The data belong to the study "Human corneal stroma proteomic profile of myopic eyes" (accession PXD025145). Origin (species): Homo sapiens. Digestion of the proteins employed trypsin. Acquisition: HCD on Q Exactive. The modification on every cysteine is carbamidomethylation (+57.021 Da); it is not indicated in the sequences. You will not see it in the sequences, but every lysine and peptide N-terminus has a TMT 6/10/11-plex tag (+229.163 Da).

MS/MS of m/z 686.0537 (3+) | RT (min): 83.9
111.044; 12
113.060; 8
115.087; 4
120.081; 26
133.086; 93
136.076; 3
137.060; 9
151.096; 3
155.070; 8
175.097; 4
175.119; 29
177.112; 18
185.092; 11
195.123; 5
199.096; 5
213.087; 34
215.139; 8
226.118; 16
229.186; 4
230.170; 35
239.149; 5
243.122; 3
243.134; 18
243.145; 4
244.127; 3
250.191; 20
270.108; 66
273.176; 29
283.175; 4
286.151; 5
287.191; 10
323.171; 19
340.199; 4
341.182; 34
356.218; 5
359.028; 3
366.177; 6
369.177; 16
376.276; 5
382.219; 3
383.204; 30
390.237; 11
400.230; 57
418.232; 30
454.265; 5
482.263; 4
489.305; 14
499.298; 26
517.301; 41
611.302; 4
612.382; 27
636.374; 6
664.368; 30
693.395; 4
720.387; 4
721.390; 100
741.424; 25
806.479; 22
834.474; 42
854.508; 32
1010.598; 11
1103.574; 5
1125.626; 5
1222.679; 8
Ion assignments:
| m/z | ion |
|---|---|
| 175.119 | y1 |
| 400.230 | y3 |
| 499.298 | y4 |
| 612.382 | y5 |
| 741.424 | y6 |
| 854.508 | y7 |
| 1010.598 | y9 |
| 1125.626 | y10 |
| 1222.679 | y11 |
| 287.191 | b1 |
| 418.232 | b2 |
| 517.301 | b3 |
| 664.368 | b4 |
| 721.390 | b5 |
| 834.474 | b6 |
| 1103.574 | b9 |
| 286.151 | y2-NH3 |
| 382.219 | y3-H2O |
| 383.204 | y3-NH3 |
| 390.237 | a2 |
| 489.305 | a3 |
| 636.374 | a4 |
| 693.395 | a5 |
| 806.479 | a6 |
| 185.092 | internal-PD-CO |
| 213.087 | internal-PD |
| 215.139 | internal-LE-CO |
| 226.118 | internal-PQ |
| 243.134 | internal-LE |
| 270.108 | internal-PDG |
| 356.218 | internal-LEL |
| 369.177 | internal-PDGV |
| 482.263 | internal-PDGVL |
| 611.302 | internal-PDGVLE |
| 120.081 | immonium F |
| 230.170 | tag ion |
Assignment: GMVFGIPDGVLELVPQR
Confidence: confident
Modified residues: only the fixed ones
Mass error: +0.1 ppm
Bond coverage: 15 of 16
From protein: Basement membrane-specific heparan sulfate proteoglycan core protein (HSPG2, P98160)
Location: 486-502
Organism: Homo sapiens
Observed mass: 2055.139 Da